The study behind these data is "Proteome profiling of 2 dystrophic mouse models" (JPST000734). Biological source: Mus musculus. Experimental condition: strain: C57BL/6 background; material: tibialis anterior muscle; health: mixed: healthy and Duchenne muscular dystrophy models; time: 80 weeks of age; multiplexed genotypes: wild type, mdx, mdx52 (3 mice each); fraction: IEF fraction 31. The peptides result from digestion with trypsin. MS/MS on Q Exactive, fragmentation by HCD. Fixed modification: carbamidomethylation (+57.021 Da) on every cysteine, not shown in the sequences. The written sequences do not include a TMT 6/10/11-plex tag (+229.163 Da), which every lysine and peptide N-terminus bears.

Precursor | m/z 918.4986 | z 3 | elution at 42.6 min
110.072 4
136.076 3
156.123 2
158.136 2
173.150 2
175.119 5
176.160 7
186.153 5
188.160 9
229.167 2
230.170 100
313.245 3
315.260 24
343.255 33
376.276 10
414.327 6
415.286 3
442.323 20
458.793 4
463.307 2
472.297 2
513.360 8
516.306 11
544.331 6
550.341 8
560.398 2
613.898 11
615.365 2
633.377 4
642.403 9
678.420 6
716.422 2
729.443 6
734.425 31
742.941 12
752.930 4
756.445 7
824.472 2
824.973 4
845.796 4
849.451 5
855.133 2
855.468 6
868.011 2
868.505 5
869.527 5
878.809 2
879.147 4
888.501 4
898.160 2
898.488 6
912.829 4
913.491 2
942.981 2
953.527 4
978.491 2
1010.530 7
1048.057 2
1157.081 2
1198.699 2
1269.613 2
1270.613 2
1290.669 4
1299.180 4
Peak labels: {"y5": 734.425, "y6 +D": 849.451, "y7 +E": 978.491, "y9 +YQ": 1269.613, "y12++ +KEE": 942.981, "b1 +L": 343.255, "b2 +V": 442.323, "b3 +A": 513.360, "b4 +E": 642.403, "b5 +N": 756.445, "b6 +L": 869.527, "b7++ +K": 613.898, "b8++ +E": 678.420, "b9++ +E": 742.941, "b10++ +Y": 824.472, "b11++ +Q": 888.501, "b13++ +ED": 1010.530, "a1": 315.260, "a2": 414.327, "p-NH3+++": 912.829, "int GK": 415.286, "int GKE": 544.331, "int GKEA": 615.365, "immonium Y": 136.076, "whole tag": 230.170, "b10++ isotope": 824.973, "y9 isotope": 1270.613}
Top candidate: LVAENLKEEYQEDGKEAT (confidence 99%)
Modified residues: only the fixed ones; Formula: C112[13C]12H200N25[15N]3O41; Calculated mass: 2752.4739 Da; Matched intensity: 68%; Bond coverage: 13 of 17; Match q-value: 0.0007; Measured neutral mass: 2752.474 Da; Order taken from the database: G14-T18